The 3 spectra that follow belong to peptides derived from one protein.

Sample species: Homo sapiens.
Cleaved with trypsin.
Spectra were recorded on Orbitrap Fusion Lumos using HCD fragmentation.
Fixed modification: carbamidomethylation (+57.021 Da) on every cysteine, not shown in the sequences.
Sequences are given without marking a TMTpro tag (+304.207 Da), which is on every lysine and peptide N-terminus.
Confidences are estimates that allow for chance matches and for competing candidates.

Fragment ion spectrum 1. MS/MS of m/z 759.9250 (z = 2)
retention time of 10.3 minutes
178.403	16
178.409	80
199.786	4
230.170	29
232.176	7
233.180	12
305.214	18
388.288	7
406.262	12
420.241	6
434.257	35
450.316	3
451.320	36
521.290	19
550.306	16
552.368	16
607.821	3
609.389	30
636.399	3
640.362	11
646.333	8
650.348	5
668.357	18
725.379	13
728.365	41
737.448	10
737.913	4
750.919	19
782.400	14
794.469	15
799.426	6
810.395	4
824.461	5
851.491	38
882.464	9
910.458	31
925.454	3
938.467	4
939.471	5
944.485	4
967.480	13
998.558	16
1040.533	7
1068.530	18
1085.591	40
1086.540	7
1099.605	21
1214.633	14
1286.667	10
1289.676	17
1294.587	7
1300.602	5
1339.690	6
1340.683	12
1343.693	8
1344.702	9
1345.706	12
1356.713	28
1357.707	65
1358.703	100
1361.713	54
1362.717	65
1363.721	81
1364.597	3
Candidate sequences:
  ESFGGQGTK (99%)
Labelled peaks: 451.320 [y1 +K], 552.368 [y2 +T], 609.389 [y3 +G], 737.448 [y4 +Q], 794.469 [y5 +G], 851.491 [y6 +G], 998.558 [y7 +F], 1085.591 [y8 +S], 434.257 [b1 +E], 521.290 [b2 +S], 668.357 [b3 +F], 725.379 [b4 +G], 782.400 [b5 +G], 910.458 [b6 +Q], 967.480 [b7 +G], 1068.530 [b8 +T], 650.348 [b3-H2O], 406.262 [a1], 640.362 [a3], 882.464 [a6], 1040.533 [a8], 750.919 [precursor-H2O 2+], 305.214 [intact tag]

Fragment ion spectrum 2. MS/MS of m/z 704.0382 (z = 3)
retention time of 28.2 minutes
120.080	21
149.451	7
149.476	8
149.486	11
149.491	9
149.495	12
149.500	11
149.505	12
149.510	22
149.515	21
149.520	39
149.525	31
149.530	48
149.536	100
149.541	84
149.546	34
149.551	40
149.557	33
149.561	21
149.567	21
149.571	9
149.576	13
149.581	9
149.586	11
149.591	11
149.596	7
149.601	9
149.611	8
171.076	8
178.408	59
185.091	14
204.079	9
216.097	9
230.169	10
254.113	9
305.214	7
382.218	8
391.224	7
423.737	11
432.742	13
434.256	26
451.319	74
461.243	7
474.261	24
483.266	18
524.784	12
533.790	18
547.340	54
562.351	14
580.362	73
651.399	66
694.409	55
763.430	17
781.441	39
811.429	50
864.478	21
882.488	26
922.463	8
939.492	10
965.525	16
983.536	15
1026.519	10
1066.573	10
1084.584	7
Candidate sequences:
  ELFSTTTSQCAEK (99%)
Labelled peaks: 451.319 [y1 +K], 580.362 [y2 +E], 651.399 [y3 +A], 811.429 [y4 +C], 939.492 [y5 +Q], 1026.519 [y6 +S], 434.256 [b1 +E], 547.340 [b2 +L], 694.409 [b3 +F], 781.441 [b4 +S], 882.488 [b5 +T], 983.536 [b6 +T], 1084.584 [b7 +T], 562.351 [y2-H2O], 922.463 [y5-NH3], 461.243 [y5-H2O 2+], 763.430 [b4-H2O], 864.478 [b5-H2O], 965.525 [b6-H2O], 1066.573 [b7-H2O], 216.097 [SQ internal], 120.080 [imm. F], 305.214 [intact tag]

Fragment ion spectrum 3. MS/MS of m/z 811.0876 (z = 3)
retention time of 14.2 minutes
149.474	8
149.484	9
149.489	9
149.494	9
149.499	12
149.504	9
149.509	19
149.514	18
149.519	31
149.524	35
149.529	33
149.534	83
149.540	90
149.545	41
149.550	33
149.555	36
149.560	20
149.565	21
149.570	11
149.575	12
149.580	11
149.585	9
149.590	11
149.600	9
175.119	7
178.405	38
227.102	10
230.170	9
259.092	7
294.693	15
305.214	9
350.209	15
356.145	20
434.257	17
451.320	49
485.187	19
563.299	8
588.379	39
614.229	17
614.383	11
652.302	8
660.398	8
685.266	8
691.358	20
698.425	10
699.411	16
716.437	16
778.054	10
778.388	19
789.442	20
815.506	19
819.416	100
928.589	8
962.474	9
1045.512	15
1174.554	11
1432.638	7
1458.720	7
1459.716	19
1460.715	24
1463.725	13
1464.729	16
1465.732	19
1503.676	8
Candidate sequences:
  EEQQPEEEEALVQHK (90%)
Labelled peaks: 451.320 [y1 +K], 588.379 [y2 +H], 294.693 [y2 2+], 716.437 [y3 +Q], 815.506 [y4 +V], 928.589 [y5 +L], 434.257 [b1 +E], 563.299 [b2 +E], 691.358 [b3 +Q], 819.416 [b4 +Q], 1045.512 [b6 +PE], 1174.554 [b7 +E], 1432.638 [b9 +EE], 1503.676 [b10 +A], 698.425 [y3-H2O], 699.411 [y3-NH3], 350.209 [y3-NH3 2+], 356.145 [PEE internal], 485.187 [PEEE internal], 614.229 [PEEEE internal], 685.266 [PEEEEA internal], 305.214 [intact tag]

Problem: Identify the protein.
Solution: WD repeat-containing protein 91 (WDR91, A4D1P6).

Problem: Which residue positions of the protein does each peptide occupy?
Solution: EEQQPEEEEALVQHK (212-226), ESFGGQGTK (292-300), ELFSTTTSQCAEK (342-354).

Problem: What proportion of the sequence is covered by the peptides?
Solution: Coverage = 37/747 residues = 5%.